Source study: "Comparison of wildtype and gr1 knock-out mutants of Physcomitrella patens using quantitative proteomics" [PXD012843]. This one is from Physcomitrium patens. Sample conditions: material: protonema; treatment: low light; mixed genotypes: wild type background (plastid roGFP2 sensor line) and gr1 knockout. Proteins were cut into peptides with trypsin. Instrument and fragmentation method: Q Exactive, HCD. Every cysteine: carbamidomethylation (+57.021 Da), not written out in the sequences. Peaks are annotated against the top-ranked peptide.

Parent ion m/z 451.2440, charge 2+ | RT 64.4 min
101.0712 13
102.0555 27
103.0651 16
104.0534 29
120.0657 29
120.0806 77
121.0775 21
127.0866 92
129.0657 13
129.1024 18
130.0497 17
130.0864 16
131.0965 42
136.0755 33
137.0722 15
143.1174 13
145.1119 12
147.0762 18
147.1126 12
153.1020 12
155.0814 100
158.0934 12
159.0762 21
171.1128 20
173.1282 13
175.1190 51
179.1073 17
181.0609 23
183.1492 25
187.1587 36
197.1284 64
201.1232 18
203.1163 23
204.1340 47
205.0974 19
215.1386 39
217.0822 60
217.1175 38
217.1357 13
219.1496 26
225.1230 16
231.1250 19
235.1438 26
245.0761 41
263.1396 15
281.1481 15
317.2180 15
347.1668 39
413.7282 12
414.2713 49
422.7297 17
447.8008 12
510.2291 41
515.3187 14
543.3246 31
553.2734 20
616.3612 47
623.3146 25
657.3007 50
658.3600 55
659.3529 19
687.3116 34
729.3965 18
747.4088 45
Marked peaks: y1 +K = 147.11; y2 +G = 204.13; y3 +I = 317.22; y4 +P = 414.27; y5 +T = 515.32; y6 +T = 616.36; y7 +M = 747.41; y8^2 +P = 422.73; b2 +GP = 155.08; y1-18 = 129.10; y1-17 = 130.09; y7-18 = 729.40; y8-18^2 = 413.73; b2-18 = 137.07; a2 = 127.09; immonium M = 104.05
Sequence: GPMTTPIGK, probability 99%
Chemical formula: C39H68N10O12S; Calculated monoisotopic mass: 900.4739 Da; Error: -0.5 ppm; Neutral mass: 900.473 Da; Stretches of unproven order: none